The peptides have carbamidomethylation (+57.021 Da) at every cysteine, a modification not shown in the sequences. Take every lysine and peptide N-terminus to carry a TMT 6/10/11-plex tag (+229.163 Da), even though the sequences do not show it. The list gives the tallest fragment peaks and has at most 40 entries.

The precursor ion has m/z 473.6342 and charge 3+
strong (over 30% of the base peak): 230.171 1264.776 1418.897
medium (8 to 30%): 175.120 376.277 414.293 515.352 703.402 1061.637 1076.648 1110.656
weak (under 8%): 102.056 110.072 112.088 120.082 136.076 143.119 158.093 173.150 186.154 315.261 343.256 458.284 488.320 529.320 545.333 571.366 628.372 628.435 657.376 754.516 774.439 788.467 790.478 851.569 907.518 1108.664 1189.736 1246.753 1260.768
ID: LAMTGAIRK (secure)
Mods: only the fixed ones; Backbone bonds with an ion: 6 of 8; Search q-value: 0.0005
Fragment ions: 376.28 (y1); 1076.65 (y8); 343.26 (b1); 414.29 (b2); 545.33 (b3); 703.40 (b5); 774.44 (b6); 515.35 (y2-NH3); 628.44 (y3-NH3); 628.37 (b4-H2O); 315.26 (a1); 1418.90 (p); 112.09 (immonium R-NH3); 230.17 (cleaved tag)

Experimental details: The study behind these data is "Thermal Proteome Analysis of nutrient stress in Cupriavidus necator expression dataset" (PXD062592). The sample was taken from Cupriavidus necator H16. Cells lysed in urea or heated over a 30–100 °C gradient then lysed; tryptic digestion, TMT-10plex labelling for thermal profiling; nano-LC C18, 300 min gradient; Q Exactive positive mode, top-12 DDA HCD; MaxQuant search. Sample details: strain: H16; material: cells. Proteolysis was carried out with trypsin. Acquisition instrument: Q Exactive. Note that fragments of known charge are reported as if singly charged.